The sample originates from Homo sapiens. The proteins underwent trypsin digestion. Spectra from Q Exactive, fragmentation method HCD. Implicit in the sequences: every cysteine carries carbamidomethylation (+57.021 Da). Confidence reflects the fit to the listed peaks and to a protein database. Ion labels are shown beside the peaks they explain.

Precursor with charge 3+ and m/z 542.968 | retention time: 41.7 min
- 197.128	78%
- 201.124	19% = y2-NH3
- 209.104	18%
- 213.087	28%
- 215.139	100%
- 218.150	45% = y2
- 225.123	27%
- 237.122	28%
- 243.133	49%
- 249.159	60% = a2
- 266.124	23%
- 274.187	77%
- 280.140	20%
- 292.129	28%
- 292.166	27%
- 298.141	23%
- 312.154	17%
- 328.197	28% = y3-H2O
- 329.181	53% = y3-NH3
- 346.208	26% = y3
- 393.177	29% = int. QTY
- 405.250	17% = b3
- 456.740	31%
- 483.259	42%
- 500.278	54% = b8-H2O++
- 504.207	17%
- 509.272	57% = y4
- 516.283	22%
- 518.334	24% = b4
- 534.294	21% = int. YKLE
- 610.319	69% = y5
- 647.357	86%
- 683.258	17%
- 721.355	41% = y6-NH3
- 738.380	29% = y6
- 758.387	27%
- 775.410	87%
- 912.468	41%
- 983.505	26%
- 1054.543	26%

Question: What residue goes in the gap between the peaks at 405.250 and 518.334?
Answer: gap=113.084; residue=leucine or isoleucine (L/I); residue mass=113.084

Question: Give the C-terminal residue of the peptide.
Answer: K, lysine.

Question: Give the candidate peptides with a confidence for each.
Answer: LYKLELEQTYQAK
Match confidence: 90%
Not ruled out: nothing close
Probable second peptide in the scan: ELETVAAHQFPEVR [z=3] - b2 = 243.13 | y2 = 274.19 | y6 = 775.41 | y7 = 912.47 | y8 = 983.51 | y9 = 1054.54